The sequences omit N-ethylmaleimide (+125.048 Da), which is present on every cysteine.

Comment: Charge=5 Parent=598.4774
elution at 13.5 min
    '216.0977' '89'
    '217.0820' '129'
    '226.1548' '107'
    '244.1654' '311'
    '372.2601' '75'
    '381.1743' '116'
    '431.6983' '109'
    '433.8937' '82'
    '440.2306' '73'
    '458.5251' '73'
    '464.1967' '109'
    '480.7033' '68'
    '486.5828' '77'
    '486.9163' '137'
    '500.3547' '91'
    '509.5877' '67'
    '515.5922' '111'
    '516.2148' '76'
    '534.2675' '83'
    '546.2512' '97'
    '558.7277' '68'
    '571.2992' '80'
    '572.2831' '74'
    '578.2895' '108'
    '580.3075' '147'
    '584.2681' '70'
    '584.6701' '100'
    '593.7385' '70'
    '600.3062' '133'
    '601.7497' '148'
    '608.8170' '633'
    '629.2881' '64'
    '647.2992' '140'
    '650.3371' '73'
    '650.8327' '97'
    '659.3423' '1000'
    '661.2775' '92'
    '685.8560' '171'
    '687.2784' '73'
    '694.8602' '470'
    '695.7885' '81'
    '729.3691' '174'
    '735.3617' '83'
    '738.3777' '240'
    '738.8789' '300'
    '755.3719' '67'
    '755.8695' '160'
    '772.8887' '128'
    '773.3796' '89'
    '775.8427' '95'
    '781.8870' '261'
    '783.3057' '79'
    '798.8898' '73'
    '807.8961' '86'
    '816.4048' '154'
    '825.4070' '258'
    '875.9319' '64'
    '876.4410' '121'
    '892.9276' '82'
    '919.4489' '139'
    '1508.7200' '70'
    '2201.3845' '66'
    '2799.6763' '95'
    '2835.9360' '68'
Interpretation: SDKTNTNTDSSSTSSSATGNTNNTDKKPK (prob. 99%)
Elemental formula: C115H194N38O55 | Monoisotopic mass: 2987.3552 Da | Bond coverage: 16 of 28 | Protein: Brahma associated protein 155 kDa (mor, Q9VF03) | Location: 839-867 | Protein's organism: Drosophila melanogaster | Stretches of unproven order: S1-N5, D9-S11, N20-D25, P28-K29
Assigned peaks:
    '216.0977' '89' [internal TN]
    '217.0820' '129' [internal TD]
    '226.1548' '107' [y2-H2O+]
    '244.1654' '311' [y2+]
    '372.2601' '75' [y3+]
    '381.1743' '116' [b7++]
    '431.6983' '109' [b8++]
    '433.8937' '82' [?]
    '440.2306' '73' [?]
    '458.5251' '73' [?]
    '464.1967' '109' [?]
    '480.7033' '68' [b9-NH3++]
    '486.5828' '77' [?]
    '486.9163' '137' [?]
    '500.3547' '91' [y4+]
    '509.5877' '67' [?]
    '515.5922' '111' [?]
    '516.2148' '76' [?]
    '534.2675' '83' [?]
    '546.2512' '97' [b5+]
    '558.7277' '68' [?]
    '571.2992' '80' [y10-H2O++]
    '572.2831' '74' [?]
    '578.2895' '108' [?]
    '580.3075' '147' [y10++]
    '584.2681' '70' [?]
    '584.6701' '100' [?]
    '593.7385' '70' [?]
    '600.3062' '133' [y11-NH3++]
    '601.7497' '148' [?]
    '608.8170' '633' [y11++]
    '629.2881' '64' [b6-H2O+]
    '647.2992' '140' [b6+]
    '650.3371' '73' [y12-H2O++]
    '650.8327' '97' [y12-NH3++]
    '659.3423' '1000' [y12++]
    '661.2775' '92' [b13-H2O++]
    '685.8560' '171' [y13-H2O++]
    '687.2784' '73' [?]
    '694.8602' '470' [y13++]
    '695.7885' '81' [?]
    '729.3691' '174' [y14-H2O++]
    '735.3617' '83' [?]
    '738.3777' '240' [y14++]
    '738.8789' '300' [y14++ iso1]
    '755.3719' '67' [?]
    '755.8695' '160' [?]
    '772.8887' '128' [y15-H2O++]
    '773.3796' '89' [y15-NH3++]
    '775.8427' '95' [?]
    '781.8870' '261' [y15++]
    '783.3057' '79' [?]
    '798.8898' '73' [?]
    '807.8961' '86' [?]
    '816.4048' '154' [y16-H2O++]
    '825.4070' '258' [y16++]
    '875.9319' '64' [y17++]
    '876.4410' '121' [y17++ iso1]
    '892.9276' '82' [?]
    '919.4489' '139' [y18++]
    '1508.7200' '70' [?]
    '2201.3845' '66' [?]
    '2799.6763' '95' [?]
    '2835.9360' '68' [?]

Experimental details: The material is from Drosophila melanogaster. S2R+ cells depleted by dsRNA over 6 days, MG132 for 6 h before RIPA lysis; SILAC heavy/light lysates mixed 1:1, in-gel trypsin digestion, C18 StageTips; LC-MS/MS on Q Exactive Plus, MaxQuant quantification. Conditions of this sample: strain: S2R+; material: cells; genotype: control knockdown (lacZ dsRNA). Protein digestion was performed with trypsin. The spectra come from Q Exactive Plus, and fragmentation was by HCD.